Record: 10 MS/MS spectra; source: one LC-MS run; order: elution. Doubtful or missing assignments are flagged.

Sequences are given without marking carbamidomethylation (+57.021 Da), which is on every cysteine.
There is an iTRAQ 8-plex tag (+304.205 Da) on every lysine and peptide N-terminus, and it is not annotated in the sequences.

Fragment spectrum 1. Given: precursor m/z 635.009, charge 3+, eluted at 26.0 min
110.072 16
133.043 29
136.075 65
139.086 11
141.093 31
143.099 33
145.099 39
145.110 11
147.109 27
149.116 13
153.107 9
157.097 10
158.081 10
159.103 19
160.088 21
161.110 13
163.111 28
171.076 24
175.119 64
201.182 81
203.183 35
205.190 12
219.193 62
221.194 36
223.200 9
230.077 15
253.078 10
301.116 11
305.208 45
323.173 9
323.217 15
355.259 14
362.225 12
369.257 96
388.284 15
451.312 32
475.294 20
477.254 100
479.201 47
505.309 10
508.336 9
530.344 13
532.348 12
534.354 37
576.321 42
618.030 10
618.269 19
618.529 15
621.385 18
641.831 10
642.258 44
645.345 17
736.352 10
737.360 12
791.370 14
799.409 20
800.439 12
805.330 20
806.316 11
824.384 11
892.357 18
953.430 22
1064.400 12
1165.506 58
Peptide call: KPDESASAFADR via the M+1 peak [65%]; else something else [35%]
What each peak is:
y1+: 175.119
b1++: 369.257
b3++: 475.294
y7+: 737.360
y8+: 824.384
y9+: 953.430
y11+: 1165.506

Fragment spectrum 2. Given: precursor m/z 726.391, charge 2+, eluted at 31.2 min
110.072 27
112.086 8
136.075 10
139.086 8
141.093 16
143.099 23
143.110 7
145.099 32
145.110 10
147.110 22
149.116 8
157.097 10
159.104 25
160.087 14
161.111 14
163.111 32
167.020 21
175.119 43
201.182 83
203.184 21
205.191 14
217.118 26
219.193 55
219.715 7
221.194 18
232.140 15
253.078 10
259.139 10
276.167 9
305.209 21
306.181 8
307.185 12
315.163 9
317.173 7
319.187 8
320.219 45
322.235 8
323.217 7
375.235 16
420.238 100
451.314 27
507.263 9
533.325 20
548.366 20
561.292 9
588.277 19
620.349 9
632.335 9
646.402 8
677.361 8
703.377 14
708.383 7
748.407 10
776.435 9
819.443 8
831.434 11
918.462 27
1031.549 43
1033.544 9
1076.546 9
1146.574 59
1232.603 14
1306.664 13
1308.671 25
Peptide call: DLSQAAGEVTR via the M+1 peak [99%]
Calculated mass: 1449.7730 Da
Species: Penaeus vannamei
Order not fixed by the main ion series: G7-E8
What each peak is:
immonium R-NH3: 112.086
y1+: 175.119
y2-NH3+: 259.139
y2+: 276.167
cleaved tag: 305.209
y3+: 375.235
b1+: 420.238
y10-H2O++: 507.263
b2+: 533.325
y5+: 561.292
b3+: 620.349
y6+: 632.335
y7+: 703.377
b4+: 748.407
b5+: 819.443
y8+: 831.434
y9+: 918.462
y10+: 1031.549
b8+: 1076.546

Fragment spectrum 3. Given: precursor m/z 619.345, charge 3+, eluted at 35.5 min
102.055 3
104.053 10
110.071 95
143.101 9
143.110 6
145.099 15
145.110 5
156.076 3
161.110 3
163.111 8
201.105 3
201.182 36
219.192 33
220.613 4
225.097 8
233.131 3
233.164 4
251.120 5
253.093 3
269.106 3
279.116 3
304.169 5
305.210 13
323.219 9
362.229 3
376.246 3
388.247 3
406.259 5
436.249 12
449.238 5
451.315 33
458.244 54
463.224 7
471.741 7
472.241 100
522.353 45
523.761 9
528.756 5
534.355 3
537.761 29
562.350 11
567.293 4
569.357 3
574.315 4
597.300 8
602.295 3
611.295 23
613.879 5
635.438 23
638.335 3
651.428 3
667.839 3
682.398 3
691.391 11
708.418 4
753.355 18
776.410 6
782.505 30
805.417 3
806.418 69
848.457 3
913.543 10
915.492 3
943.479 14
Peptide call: TGVEDHMFIAK [99%]
Calculated mass: 1855.0123 Da
Species: Penaeus vannamei
Peptide ends: one end was not made by the enzyme
Order not fixed by the main ion series: G2-V3
What each peak is:
immonium E: 102.055
immonium M: 104.053
immonium H: 110.071
int DH-CO: 225.097
int MF-CO: 251.120
int DH: 253.093
int HM: 269.106
int MF: 279.116
cleaved tag: 305.210
b1+: 406.259
y1+: 451.315
b6++: 472.241
y2+: 522.353
b7-H2O++: 528.756
a3+: 534.355
b7++: 537.761
b3+: 562.350
y7-H2O++: 574.315
b8-H2O++: 602.295
b8++: 611.295
y3+: 635.438
b9++: 667.839
b4+: 691.391
y4+: 782.505
b5+: 806.418
y5+: 913.543
b6+: 943.479

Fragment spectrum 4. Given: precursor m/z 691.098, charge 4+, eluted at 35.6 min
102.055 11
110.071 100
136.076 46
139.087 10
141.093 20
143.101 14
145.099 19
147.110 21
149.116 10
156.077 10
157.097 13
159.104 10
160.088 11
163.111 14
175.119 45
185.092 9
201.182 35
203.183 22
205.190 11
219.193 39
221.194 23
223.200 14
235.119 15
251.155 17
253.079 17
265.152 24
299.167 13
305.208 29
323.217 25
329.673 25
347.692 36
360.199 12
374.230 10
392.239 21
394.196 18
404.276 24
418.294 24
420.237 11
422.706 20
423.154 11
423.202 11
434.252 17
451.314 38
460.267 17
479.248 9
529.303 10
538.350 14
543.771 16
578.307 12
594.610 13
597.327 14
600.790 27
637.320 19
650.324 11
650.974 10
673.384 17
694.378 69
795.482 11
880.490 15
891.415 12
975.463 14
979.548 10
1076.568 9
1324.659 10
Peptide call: SHEEGLENVHTEDVSVPHWVR via the M+1 peak [99%]
Calculated mass: 2759.3570 Da
Species: Penaeus vannamei
Order not fixed by the main ion series: T11-D13, S15-V16, W19-V20
What each peak is:
immonium E: 102.055
immonium H: 110.071
y1+: 175.119
int PH: 235.119
b2++: 265.152
y4++: 299.167
b3++: 329.673
y5++: 347.692
b1+: 392.239
b4++: 394.196
b5++: 422.706
y3+: 460.267
b6++: 479.248
b2+: 529.303
b7++: 543.771
b13+++: 594.610
y4+: 597.327
b8++: 600.790
b9++: 650.324
y5+: 694.378
y7+: 880.490
b13++: 891.415
b15-H2O++: 975.463
y8+: 979.548
y9-H2O+: 1076.568
y11+: 1324.659

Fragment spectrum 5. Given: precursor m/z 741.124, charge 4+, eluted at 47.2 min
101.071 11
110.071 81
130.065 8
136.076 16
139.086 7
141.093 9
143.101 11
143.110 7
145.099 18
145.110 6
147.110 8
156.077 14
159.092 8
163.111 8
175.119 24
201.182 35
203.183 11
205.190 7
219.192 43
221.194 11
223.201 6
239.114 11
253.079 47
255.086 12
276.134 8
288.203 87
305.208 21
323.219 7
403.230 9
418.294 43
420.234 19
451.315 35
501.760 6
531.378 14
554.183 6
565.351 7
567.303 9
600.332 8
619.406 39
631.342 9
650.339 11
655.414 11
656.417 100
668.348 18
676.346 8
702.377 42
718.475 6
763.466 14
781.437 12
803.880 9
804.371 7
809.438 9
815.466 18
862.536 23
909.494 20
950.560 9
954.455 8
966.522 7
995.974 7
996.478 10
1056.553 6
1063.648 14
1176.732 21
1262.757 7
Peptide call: DFTLQFQAVHEDGDTHIALDDIR via the M+1 peak [99%]
Calculated mass: 2959.4619 Da
Species: Penaeus vannamei
Order not fixed by the main ion series: Q7-V9, H10-D14, T15-H16, L19-D20
What each peak is:
immonium Q: 101.071
immonium H: 110.071
y1+: 175.119
y2+: 288.203
y3+: 403.230
b1+: 420.234
b2+: 567.303
y5+: 631.342
b3-H2O+: 650.339
b3+: 668.348
y6+: 702.377
b4+: 781.437
y14++: 803.880
y7+: 815.466
b5+: 909.494
b14++: 954.455
b15-H2O++: 995.974
b15-NH3++: 996.478
b6+: 1056.553

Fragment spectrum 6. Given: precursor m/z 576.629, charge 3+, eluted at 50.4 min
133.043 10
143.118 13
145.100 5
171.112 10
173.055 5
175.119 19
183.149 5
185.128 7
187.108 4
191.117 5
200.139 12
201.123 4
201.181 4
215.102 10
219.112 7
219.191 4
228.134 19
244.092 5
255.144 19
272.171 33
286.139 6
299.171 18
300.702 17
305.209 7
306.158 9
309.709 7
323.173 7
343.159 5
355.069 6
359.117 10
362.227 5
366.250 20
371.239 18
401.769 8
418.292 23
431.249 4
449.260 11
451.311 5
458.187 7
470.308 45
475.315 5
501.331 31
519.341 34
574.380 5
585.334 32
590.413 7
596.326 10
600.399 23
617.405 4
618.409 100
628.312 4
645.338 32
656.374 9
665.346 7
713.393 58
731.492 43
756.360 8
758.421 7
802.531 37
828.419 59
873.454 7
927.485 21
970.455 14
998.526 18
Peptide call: GSFCVDIPLEMR [90%]
Calculated mass: 1726.8689 Da
Species: Penaeus vannamei
Peptide ends: one end was not made by the enzyme
Order not fixed by the main ion series: G1-S2, P8-E10
What each peak is:
immonium C(cam): 133.043
y1+: 175.119
cleaved tag: 305.209
y2+: 306.158
y5++: 323.173
b2-H2O+: 431.249
b2+: 449.260
b3+: 596.326
y5-NH3+: 628.312
y5+: 645.338
b4+: 756.360
y6+: 758.421
y7+: 873.454
b6+: 970.455

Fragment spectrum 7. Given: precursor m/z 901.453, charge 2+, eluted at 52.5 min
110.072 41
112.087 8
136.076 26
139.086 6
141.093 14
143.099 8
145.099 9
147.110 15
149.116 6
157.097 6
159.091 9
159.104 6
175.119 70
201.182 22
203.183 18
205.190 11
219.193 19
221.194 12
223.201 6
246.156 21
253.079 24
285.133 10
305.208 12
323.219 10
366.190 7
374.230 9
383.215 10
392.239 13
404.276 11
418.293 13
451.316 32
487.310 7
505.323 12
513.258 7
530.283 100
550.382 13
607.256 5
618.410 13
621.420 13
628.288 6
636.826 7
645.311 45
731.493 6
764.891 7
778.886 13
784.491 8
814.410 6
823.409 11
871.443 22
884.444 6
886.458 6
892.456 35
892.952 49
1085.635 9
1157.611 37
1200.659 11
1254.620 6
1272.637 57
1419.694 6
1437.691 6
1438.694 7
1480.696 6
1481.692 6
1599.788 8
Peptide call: SLIISAMDDFHAR plus a sodium ion in place of a proton (+21.982 Da), site not determined [90%]
What each peak is:
immonium H: 110.072
immonium R-NH3: 112.087
y1+: 175.119
y2+: 246.156
int FH: 285.133
y3-NH3+: 366.190
y3+: 383.215
b1+: 392.239
b2-H2O+: 487.310
b2+: 505.323
y4-NH3+: 513.258
y4+: 530.283
b3+: 618.410
y5-NH3+: 628.288
y5+: 645.311
b4+: 731.493
b11++: 778.886
b12++: 814.410
precursor-H2O++: 892.456
precursor-NH3++: 892.952
b8+: 1157.611
b9-H2O+: 1254.620
b9+: 1272.637
b10+: 1419.694

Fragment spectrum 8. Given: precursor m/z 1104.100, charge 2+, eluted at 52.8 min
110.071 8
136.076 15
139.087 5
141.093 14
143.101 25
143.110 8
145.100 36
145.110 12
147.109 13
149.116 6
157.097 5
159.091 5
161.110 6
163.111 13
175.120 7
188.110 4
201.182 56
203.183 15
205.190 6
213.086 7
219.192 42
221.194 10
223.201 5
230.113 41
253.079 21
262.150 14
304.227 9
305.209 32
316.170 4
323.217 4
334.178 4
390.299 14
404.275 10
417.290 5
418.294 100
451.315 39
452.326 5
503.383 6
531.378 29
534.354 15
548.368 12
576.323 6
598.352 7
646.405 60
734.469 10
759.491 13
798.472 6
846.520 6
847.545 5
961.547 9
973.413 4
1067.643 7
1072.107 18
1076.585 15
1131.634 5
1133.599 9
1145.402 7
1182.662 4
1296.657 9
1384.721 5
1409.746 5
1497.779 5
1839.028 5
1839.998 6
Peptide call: LIDISDDGYLSLM[+15.9949]K [99%]
Calculated mass: 2206.2016 Da
Species: Penaeus vannamei
Peptide ends: one end was not made by the enzyme
Order not fixed by the main ion series: S11-L12
What each peak is:
immonium Y: 136.076
cleaved tag: 305.209
a1+: 390.299
b1+: 418.294
y1+: 451.315
a2+: 503.383
b2+: 531.378
y2-CH4SO+: 534.354
y2+: 598.352
b3+: 646.405
y4-CH4SO+: 734.469
b4+: 759.491
y4+: 798.472
b5+: 846.520
b6+: 961.547
y7-CH4SO+: 1067.643
precursor-CH4SO++: 1072.107
b7+: 1076.585
y7+: 1131.634
b8+: 1133.599
y8-CH4SO+: 1182.662
b9+: 1296.657
y10-CH4SO+: 1384.721
b10+: 1409.746

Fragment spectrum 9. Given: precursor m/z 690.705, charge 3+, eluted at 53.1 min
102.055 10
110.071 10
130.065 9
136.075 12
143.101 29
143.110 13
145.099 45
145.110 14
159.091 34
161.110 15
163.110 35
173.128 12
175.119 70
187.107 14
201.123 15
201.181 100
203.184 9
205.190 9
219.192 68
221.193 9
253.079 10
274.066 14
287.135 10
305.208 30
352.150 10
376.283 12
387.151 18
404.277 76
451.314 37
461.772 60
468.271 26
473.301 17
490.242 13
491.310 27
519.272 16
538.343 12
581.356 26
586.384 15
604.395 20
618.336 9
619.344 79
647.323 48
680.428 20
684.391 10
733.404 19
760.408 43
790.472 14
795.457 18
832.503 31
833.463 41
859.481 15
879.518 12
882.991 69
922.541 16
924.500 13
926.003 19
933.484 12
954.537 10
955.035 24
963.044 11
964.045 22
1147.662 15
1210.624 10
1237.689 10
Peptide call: YLVDETGQVIGAWGTR via the M+1 peak [99%]
Calculated mass: 2068.0896 Da
Species: Penaeus vannamei
Order not fixed by the main ion series: T6-Q8, G11-A12, W13-T15
What each peak is:
immonium E: 102.055
immonium Y: 136.075
immonium W: 159.091
y1+: 175.119
int TGQ: 287.135
b1+: 468.271
y4+: 519.272
b2+: 581.356
y6+: 647.323
b3+: 680.428
y7+: 760.408
b4+: 795.457
y8+: 859.481
b5+: 924.500
b8+: 1210.624

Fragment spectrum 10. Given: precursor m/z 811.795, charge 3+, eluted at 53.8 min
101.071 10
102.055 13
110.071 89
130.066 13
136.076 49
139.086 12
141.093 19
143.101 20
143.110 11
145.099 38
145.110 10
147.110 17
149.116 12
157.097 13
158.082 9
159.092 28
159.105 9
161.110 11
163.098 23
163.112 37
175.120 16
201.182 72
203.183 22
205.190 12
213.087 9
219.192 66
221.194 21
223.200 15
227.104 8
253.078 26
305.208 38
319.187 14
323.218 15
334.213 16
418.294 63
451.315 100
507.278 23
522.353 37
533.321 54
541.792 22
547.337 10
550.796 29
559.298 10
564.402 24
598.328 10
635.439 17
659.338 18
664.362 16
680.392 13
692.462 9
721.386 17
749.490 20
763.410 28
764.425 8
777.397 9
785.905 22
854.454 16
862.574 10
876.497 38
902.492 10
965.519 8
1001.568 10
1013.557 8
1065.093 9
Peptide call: LESELHSLNNELNALK via the M+1 peak [99%]
Calculated mass: 2431.3532 Da
Species: Penaeus vannamei
Order not fixed by the main ion series: S3-E4, L8-N9
What each peak is:
immonium E: 102.055
immonium H: 110.071
b1+: 418.294
y1+: 451.315
b6++: 507.278
b7-H2O++: 541.792
b2+: 547.337
b7++: 550.796
y2+: 564.402
b8-H2O++: 598.328
y3+: 635.439
b9++: 664.362
b10++: 721.386
y4+: 749.490
b4+: 763.410
b11-NH3++: 777.397
b11++: 785.905
y5+: 862.574
b5+: 876.497
b6+: 1013.557

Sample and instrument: The biological material was derived from Penaeus vannamei. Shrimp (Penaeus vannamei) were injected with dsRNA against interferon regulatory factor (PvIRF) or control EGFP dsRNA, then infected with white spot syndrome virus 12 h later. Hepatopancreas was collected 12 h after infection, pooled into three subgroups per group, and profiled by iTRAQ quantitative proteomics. Sample conditions: material: hepatopancreas; treatment: white spot syndrome virus infection; time: 12 h post infection. Digestion: trypsin. Spectra from Q Exactive HF.